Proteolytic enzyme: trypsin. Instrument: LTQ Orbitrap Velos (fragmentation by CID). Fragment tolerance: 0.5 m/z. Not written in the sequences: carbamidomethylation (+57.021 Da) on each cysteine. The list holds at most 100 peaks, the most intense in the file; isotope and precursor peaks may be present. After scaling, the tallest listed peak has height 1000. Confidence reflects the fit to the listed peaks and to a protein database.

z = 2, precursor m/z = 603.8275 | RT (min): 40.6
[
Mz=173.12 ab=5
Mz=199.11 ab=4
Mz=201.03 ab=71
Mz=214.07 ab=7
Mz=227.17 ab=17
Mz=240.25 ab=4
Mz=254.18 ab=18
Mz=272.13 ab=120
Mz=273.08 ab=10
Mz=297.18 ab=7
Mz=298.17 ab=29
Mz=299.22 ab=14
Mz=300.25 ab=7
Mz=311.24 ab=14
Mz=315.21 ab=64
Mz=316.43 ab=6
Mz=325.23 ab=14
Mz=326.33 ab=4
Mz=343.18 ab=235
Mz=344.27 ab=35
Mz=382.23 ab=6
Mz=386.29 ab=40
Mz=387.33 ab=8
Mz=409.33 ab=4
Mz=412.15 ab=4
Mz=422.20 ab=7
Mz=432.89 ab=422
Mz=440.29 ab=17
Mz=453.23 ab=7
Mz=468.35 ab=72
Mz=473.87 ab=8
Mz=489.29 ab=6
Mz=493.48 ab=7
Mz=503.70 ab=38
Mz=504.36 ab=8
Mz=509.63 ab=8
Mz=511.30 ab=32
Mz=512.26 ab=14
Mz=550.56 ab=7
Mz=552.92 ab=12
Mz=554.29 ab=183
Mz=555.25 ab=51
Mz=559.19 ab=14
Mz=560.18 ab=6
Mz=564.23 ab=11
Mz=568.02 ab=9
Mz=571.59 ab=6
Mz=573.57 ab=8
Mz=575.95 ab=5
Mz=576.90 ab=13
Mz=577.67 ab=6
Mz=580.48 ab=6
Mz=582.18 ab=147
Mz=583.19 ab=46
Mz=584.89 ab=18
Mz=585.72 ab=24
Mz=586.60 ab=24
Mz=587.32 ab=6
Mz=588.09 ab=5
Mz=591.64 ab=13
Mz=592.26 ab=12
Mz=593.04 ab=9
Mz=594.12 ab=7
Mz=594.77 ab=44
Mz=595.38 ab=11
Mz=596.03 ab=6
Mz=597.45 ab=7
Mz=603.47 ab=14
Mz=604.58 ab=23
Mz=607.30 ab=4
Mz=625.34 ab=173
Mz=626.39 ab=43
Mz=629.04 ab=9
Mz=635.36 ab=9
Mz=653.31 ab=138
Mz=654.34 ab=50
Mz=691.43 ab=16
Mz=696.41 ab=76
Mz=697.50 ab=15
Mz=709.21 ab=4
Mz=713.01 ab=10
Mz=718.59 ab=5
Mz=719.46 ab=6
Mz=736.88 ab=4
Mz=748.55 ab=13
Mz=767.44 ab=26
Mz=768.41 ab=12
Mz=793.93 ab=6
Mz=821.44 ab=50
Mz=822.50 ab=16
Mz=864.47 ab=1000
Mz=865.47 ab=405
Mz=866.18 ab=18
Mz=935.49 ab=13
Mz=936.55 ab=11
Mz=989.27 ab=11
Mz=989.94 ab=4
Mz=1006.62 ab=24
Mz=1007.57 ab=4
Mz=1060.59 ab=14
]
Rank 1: EAAAPAAAPAPAAK [uncertain, 60%] or EAAPAAAAPAPAAK [outside chance, 10%] or something unlisted [outside chance, 30%]
Two adjacent residues could be the other way round.
Annotation under the best match: 272.13 b3; 315.21 a4; 343.18 b4; 386.29 y4; 387.33 y4 isotope; 432.89 y10 2+; 468.35 y11 2+; 503.70 y12 2+; 511.30 b6; 512.26 b6 isotope; 554.29 y6; 555.25 y6 isotope; 582.18 b7; 583.19 b7 isotope; 594.77 precursor-H2O 2+; 625.34 y7; 626.39 y7 isotope; 653.31 b8; 654.34 b8 isotope; 696.41 y8; 697.50 y8 isotope; 767.44 y9; 768.41 y9 isotope; 821.44 b10; 822.50 b10 isotope; 864.47 y10; 865.47 y10 isotope; 1006.62 y12; 1007.57 y12 isotope